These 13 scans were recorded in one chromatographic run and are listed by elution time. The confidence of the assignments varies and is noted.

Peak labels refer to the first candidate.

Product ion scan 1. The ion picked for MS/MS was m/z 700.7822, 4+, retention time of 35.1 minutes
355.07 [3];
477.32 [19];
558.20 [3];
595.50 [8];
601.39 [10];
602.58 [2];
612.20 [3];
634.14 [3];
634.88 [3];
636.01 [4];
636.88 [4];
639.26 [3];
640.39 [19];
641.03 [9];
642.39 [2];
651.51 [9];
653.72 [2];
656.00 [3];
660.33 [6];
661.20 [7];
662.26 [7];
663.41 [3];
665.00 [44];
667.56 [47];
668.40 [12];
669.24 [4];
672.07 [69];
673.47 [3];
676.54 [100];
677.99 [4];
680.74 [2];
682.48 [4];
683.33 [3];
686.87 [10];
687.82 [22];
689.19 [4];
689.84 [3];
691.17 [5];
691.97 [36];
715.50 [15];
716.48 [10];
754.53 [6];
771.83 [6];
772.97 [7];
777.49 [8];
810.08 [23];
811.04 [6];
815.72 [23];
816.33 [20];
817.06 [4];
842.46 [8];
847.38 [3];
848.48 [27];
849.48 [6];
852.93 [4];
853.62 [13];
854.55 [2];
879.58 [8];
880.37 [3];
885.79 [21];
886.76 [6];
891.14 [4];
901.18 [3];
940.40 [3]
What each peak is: y13^3 477.32; y16^3 601.39; precursor-H3PO4^4 676.54; y13^2 715.50; y14^2 772.97
Ranking: {"GS[Phospho]LDSDNDDEKDPQHSSNATHHADK": "about even, 40%", "GSLDS[Phospho]DNDDEKDPQHSSNATHHADK": "about even, 40%", "GSLDSDNDDEKDPQHS[Phospho]SNATHHADK": "less likely, 5%", "GSLDSDNDDEKDPQHSS[Phospho]NATHHADK": "less likely, 5%"}
The peaks do not settle the modification site.

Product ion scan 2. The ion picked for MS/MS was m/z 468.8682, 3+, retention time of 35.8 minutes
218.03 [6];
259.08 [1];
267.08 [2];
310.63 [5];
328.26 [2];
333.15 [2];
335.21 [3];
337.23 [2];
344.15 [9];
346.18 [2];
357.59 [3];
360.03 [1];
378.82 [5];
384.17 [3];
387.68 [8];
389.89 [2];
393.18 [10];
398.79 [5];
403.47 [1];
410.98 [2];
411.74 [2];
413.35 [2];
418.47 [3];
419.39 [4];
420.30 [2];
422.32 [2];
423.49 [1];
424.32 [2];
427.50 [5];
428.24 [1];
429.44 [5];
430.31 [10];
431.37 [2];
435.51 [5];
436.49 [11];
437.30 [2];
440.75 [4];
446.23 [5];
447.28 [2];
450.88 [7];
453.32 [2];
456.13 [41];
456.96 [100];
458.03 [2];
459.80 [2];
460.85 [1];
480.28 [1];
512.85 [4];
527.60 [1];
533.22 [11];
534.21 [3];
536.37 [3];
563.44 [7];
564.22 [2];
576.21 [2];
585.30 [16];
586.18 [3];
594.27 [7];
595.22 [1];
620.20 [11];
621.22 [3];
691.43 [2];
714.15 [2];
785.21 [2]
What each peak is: y2 218.03; y6^2 310.63; b7-H3PO4^2 344.15; b6^2 357.59; b8-H3PO4^2 387.68; b7^2 393.18; y4 446.23; y5 533.22; y5+i 534.21; b11-H2O^2 585.30; b11^2 594.27; y6 620.20; y6+i 621.22; b6 714.15
Ranking: {"SKS[Phospho]ESDASSLDAK": "more likely than not, 65%", "S[Phospho]KSESDASSLDAK": "less likely, 25%", "SKSES[Phospho]DASSLDAK": "less likely, 10%"}
The peaks do not settle the modification site.

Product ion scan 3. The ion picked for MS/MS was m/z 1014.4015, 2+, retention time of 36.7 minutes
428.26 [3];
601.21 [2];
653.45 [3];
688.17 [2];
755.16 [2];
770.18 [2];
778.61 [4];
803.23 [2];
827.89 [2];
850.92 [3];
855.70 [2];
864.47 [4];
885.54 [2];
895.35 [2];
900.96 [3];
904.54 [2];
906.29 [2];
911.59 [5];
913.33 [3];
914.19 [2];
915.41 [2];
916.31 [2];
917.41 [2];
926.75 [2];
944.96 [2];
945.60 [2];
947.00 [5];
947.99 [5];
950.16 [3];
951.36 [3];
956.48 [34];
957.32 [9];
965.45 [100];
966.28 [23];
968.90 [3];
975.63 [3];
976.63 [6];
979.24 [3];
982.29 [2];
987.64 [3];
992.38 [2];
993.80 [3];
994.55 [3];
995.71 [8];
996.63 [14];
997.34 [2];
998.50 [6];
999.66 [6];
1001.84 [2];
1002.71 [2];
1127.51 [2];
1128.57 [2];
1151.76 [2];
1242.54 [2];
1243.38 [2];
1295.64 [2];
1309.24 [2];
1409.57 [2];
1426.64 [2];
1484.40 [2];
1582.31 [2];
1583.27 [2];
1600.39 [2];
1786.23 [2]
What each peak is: y4 428.26; b6-H2O 601.21; y6 653.45; b7-H3PO4 688.17; b8-H3PO4 803.23; y18-H3PO4^2 864.47; y18-H2O^2 904.54; y10 911.59; y18^2 913.33; precursor-H3PO4^2 965.45; y11 998.50; y15-H3PO4 1426.64
Ranking: {"AMGDEDS[Phospho]DESGGGSPKPSPK": "highly likely, 95%"}

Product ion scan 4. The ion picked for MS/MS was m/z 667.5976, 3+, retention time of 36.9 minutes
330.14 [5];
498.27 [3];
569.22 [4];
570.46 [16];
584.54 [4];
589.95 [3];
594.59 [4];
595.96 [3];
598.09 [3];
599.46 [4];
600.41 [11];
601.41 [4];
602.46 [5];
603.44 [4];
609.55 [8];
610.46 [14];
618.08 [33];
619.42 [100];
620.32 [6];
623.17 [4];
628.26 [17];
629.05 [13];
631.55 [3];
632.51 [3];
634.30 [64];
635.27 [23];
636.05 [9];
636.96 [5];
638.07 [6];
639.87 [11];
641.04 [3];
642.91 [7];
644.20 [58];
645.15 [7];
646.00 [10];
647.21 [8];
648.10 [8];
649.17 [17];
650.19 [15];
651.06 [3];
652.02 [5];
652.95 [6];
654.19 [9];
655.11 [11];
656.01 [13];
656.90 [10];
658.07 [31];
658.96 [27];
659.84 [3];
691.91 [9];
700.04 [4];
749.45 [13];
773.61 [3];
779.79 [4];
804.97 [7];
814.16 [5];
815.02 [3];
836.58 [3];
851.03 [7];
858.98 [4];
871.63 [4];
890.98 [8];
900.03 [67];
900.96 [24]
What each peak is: y12-H3PO4^2 599.46; y17^3 600.41; y13-H3PO4^2 642.91; y18^3 644.20; y12^2 648.10; y13^2 691.91; y14^2 749.45; y17-H3PO4^2 851.03; y17-H2O^2 890.98; y17^2 900.03
Ranking: {"AMGDEDSGDSDTSPKPS[Phospho]PK": "about even, 60%", "AMGDEDSGDSDTS[Phospho]PKPSPK": "less likely, 20%"}
The peaks do not settle the modification site.

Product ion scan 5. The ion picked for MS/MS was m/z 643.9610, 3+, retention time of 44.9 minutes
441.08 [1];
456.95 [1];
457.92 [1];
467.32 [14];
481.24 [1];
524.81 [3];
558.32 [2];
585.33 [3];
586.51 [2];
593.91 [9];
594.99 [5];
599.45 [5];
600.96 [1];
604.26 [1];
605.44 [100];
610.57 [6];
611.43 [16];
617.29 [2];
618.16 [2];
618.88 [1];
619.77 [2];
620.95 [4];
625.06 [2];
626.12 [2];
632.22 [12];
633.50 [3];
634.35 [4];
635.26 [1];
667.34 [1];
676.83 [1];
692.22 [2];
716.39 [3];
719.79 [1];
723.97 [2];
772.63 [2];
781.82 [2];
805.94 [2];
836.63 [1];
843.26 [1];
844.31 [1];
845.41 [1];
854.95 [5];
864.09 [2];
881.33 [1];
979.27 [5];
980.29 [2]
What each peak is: y8^2 467.32; y9^2 524.81; b10^2 619.77; y12^2 716.39; b14-H2O^2 854.95
Ranking: {"EQKLS[Phospho]TDDLKTEEEGK": "about even, 60%", "EQKLST[Phospho]DDLKTEEEGK": "about even, 40%"}
The peaks do not settle the modification site.

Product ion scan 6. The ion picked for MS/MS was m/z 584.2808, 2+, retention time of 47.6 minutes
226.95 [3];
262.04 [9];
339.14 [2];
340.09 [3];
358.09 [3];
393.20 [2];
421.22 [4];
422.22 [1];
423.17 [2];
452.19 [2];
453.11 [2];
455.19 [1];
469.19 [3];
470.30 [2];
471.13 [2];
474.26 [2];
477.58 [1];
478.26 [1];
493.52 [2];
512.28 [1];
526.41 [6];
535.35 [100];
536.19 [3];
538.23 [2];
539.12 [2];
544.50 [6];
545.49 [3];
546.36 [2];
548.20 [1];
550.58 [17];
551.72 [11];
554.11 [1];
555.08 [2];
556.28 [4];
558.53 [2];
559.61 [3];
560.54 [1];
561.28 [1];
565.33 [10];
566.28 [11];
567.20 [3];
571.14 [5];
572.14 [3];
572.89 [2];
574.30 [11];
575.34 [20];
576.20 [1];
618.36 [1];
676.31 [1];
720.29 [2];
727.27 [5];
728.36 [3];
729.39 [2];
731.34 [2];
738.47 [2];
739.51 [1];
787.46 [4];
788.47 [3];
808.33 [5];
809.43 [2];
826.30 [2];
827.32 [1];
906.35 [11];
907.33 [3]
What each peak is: y2 262.04; b3-H3PO4 339.14; b4-H3PO4 452.19; precursor-H3PO4^2 535.35; precursor-H2O^2 575.34; b8-H3PO4 808.33; b8-H3PO4+i 809.43; b8 906.35; b8+i 907.33
Ranking: {"RLS[Phospho]LGSPDSR": "highly likely, 95%"}

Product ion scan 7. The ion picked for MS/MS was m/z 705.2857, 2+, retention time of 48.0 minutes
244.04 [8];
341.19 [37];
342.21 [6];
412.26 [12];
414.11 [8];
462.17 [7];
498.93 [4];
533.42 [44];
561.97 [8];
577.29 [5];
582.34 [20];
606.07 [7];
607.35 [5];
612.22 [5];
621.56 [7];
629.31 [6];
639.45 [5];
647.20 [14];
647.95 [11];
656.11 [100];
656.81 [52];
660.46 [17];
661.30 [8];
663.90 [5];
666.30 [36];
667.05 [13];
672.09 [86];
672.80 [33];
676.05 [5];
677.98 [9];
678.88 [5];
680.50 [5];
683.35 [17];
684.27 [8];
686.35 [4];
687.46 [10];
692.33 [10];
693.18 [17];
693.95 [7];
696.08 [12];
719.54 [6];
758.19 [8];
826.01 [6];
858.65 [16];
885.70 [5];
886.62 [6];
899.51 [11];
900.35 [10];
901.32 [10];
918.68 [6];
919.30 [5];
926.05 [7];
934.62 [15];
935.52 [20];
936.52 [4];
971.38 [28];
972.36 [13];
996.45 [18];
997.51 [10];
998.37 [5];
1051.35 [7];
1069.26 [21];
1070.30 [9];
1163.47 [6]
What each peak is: y2 244.04; y3 341.19; y4 412.26; b3 414.11; y10^2 498.93; y11-H3PO4^2 533.42; y11^2 582.34; b6-H3PO4 629.31; precursor-H3PO4^2 656.11; y7-NH3 666.30; y7 683.35; y7+i 684.27; b7-H3PO4 686.35; precursor-H2O^2 696.08; y9 899.51; b10-H3PO4 971.38; b10-H3PO4+i 972.36; y10 996.45; y10+i 997.51; b10-H2O 1051.35; b10 1069.26; b10+i 1070.30; y11 1163.47
Ranking: {"DMS[Phospho]PSEGDVAPPK": "almost certain, 99%"}

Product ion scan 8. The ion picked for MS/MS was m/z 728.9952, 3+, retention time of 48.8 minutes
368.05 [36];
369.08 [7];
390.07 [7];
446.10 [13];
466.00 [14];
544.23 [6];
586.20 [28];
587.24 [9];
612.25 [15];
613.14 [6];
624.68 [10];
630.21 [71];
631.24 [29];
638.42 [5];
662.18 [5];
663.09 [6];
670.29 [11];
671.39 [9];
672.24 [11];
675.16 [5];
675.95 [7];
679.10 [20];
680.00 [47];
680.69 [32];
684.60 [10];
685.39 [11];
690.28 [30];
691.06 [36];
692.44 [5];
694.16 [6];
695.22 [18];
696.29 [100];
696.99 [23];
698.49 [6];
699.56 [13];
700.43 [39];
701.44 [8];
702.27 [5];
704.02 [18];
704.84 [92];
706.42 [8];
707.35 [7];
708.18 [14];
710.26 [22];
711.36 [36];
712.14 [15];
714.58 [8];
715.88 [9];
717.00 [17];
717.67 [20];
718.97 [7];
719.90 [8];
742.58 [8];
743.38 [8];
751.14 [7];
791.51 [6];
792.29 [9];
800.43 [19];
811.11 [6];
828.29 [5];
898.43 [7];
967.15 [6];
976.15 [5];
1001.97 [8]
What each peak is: y3 390.07; y5 586.20; y5+i 587.24; y10^2 612.25; b11-H3PO4^2 630.21; b11-H2O^2 670.29; y12-H3PO4^2 684.60; precursor-H3PO4^3 696.29; y6 700.43; y6+i 701.44; b13^2 800.43; y7 828.29; b15^2 898.43; y16^2 976.15
Ranking: {"SM[Oxidation]ESLRQDS[Phospho]LNQNPVSQR": "about even, 55%", "S[Phospho]M[Oxidation]ESLRQDSLNQNPVSQR": "less likely, 20%", "SM[Oxidation]ES[Phospho]LRQDSLNQNPVSQR": "less likely, 10%"}
The peaks do not settle the modification site.

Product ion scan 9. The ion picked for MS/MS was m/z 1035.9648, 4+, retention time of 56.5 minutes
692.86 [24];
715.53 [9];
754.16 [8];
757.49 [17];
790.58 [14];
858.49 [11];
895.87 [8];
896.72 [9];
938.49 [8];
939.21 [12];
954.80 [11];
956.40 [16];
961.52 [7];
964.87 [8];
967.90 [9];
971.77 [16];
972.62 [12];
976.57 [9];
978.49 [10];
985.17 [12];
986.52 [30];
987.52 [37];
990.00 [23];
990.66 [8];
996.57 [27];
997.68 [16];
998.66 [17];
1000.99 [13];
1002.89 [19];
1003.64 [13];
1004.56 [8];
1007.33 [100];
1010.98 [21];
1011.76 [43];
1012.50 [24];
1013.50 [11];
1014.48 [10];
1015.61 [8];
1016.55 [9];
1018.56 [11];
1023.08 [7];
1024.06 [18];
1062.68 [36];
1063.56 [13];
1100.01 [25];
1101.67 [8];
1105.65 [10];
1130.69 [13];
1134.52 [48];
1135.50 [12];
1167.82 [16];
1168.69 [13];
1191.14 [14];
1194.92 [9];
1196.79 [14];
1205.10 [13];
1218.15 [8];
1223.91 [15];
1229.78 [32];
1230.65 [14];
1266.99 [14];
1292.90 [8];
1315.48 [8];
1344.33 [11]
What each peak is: y20^3 754.16; b10-H2O 938.49; b10 956.40; b30-H3PO4^3 990.66; y18^2 or b11-NH3 996.57; precursor-H3PO4^4 1011.76; y30^3 1062.68; y32-H3PO4^3 1101.67; y20^2 1130.69; y32^3 1134.52; y21^2 1194.92; y35^3 1229.78; y24^2 1315.48; y25^2 1344.33
Ranking: {"LAAAQGQTSQGPTQDGGALETS[Phospho]PHEDEPRGDEPDVASVSR": "more likely than not, 75%", "LAAAQGQTSQGPTQDGGALET[Phospho]SPHEDEPRGDEPDVASVSR": "less likely, 10%"}
The peaks do not settle the modification site.

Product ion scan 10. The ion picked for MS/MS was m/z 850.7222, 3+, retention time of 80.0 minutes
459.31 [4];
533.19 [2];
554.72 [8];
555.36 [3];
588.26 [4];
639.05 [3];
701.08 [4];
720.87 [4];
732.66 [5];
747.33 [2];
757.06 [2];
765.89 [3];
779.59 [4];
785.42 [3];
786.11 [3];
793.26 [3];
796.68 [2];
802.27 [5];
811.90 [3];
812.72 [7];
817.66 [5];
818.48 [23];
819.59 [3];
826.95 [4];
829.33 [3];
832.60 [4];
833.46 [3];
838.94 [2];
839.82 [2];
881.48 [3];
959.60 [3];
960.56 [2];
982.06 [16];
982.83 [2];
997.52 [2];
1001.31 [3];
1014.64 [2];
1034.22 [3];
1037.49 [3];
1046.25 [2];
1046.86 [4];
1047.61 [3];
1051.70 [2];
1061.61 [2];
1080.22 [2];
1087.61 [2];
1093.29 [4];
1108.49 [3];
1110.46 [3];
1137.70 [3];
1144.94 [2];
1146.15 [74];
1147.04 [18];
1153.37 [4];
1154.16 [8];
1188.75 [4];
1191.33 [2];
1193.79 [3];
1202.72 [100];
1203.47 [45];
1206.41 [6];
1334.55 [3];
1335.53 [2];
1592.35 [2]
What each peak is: y4 459.31; b11-H3PO4^2 554.72; y5 588.26; precursor-H3PO4^3 818.48; y7 829.33; b17^2 982.06; b18-H3PO4^2 997.52; b19-H3PO4^2 1061.61; y9 1087.61; b10 1093.29; b11-H3PO4 1108.49; b19^2 1110.46; b20^2 1146.15; b21^2 1202.72; b11 1206.41; b12 1334.55; b12+i 1335.53
Ranking: {"VPS[Phospho]PVSSEDDLQEEEQLEQAIK": "more likely than not, 65%", "VPSPVS[Phospho]SEDDLQEEEQLEQAIK": "less likely, 15%", "VPSPVSS[Phospho]EDDLQEEEQLEQAIK": "less likely, 10%"}
The peaks do not settle the modification site.

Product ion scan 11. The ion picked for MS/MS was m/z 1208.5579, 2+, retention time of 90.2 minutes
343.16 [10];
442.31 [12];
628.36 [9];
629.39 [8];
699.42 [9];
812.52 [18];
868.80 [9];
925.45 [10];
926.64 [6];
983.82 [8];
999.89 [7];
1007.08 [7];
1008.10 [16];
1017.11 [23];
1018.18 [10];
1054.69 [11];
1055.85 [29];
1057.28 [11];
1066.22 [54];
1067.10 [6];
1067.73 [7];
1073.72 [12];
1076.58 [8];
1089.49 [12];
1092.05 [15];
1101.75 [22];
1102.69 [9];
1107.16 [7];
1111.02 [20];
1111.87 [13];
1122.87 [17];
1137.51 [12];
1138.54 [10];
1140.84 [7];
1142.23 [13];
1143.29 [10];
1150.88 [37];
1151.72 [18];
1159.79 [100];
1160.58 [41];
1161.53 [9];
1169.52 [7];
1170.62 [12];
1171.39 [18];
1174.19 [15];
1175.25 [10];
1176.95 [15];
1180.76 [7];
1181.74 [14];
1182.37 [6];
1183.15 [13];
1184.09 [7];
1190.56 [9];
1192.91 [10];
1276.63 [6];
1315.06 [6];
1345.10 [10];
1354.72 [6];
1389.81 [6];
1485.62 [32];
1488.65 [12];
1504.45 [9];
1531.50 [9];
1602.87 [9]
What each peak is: y3 343.16; y4 442.31; y6 628.36; y7 699.42; y8 812.52; y9 925.45; y9+i 926.64; y10 1054.69; y20^2 1066.22; y21-H3PO4^2 1073.72; y21^2 1122.87; precursor-H3PO4^2 1159.79
Ranking: {"TALPTS[Phospho]GSS[Phospho]TGELELLAGEVPAR": "less likely, 20%", "TALPTSGS[Phospho]S[Phospho]TGELELLAGEVPAR": "less likely, 15%", "TALPTS[Phospho]GSST[Phospho]GELELLAGEVPAR": "less likely, 10%", "TALPTS[Phospho]GS[Phospho]STGELELLAGEVPAR": "less likely, 10%"}
The peaks do not settle the modification site.

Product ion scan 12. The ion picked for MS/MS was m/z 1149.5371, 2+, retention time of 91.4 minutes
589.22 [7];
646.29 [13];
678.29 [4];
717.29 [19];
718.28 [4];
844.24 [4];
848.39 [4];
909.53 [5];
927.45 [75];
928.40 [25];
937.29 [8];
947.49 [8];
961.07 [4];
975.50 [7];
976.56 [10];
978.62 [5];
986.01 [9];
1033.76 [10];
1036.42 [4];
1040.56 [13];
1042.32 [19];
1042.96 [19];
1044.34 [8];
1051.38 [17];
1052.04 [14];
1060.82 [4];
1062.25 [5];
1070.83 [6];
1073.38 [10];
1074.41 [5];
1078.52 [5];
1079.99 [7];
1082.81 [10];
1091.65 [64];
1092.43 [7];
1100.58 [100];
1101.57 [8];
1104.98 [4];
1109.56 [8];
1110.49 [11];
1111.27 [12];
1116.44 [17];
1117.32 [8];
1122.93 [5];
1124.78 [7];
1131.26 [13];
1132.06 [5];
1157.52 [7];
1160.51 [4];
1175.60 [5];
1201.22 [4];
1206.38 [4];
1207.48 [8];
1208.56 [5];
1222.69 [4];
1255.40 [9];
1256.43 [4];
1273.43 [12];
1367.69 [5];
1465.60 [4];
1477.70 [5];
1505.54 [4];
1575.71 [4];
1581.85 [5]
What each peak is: y5 646.29; b7-H3PO4 678.29; y6 717.29; y8-H2O 909.53; y8 927.45; y8+i 928.40; y17^2 986.01; y9 1040.56; b10-H2O 1073.38; b10-H2O+i 1074.41; precursor-H3PO4^2 1100.58; y10-H3PO4 1109.56; b11-H3PO4 1160.51; y10 1207.48; y10+i 1208.56; y11-H3PO4 1222.69; b12-H3PO4 1273.43; y14-H2O 1575.71
Ranking: {"EPTPS[Phospho]IASDIS[Phospho]LPIATQELR": "about even, 40%", "EPTPSIAS[Phospho]DIS[Phospho]LPIATQELR": "about even, 40%", "EPT[Phospho]PSIASDIS[Phospho]LPIATQELR": "less likely, 15%"}
The peaks do not settle the modification site.

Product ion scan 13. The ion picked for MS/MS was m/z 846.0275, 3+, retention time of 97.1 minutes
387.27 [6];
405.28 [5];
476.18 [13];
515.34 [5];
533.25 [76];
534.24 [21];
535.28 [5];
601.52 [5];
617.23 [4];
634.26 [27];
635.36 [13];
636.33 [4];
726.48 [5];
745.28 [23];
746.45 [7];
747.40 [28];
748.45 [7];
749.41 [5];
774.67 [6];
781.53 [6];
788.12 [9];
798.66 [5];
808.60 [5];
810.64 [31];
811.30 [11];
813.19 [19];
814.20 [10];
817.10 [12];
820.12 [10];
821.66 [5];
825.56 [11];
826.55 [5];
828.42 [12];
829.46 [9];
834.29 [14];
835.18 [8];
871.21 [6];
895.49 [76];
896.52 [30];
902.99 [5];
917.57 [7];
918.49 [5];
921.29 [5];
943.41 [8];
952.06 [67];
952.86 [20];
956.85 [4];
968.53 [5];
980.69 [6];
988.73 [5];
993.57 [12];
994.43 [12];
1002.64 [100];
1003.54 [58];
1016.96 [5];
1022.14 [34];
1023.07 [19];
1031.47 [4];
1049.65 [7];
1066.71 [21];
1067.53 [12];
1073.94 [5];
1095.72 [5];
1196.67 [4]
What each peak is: y3 405.28; y4 476.18; y5 533.25; y5+i 534.24; y6-NH3 617.23; y6 634.26; y6+i 635.36; y7 747.40; y7+i 748.45; b14^2 810.64; y8-H2O 828.42; b16^2 895.49; b17-H3PO4^2 902.99; y9 917.57; y9+i 918.49; b17^2 952.06; b18-H2O^2 993.57; b18^2 1002.64; b19-H2O^2 1022.14; b20^2 1066.71
Ranking: {"YVEDTDGSS[Phospho]PEDLMAVLTGAEEK": "more likely than not, 70%", "YVEDTDGS[Phospho]SPEDLMAVLTGAEEK": "less likely, 10%", "YVEDT[Phospho]DGSSPEDLMAVLTGAEEK": "less likely, 5%"}
The peaks do not settle the modification site.

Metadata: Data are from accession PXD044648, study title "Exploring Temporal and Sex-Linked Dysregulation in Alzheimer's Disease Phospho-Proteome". Species sampled: Mus musculus. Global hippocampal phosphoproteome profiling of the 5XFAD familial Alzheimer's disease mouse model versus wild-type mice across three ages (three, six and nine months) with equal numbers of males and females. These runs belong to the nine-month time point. Hippocampus lysed in 2% SDS with protease/phosphatase inhibitors, FASP digestion with LysC/trypsin, C18 desalting, TiO2 phosphopeptide enrichment; 300 ng injected, randomized; NanoAcquity UPLC with Orbitrap Elite LC-MS/MS. Digest: trypsin. Spectra were recorded on LTQ Orbitrap Elite using CID fragmentation. Fragment tolerance: 0.5 m/z.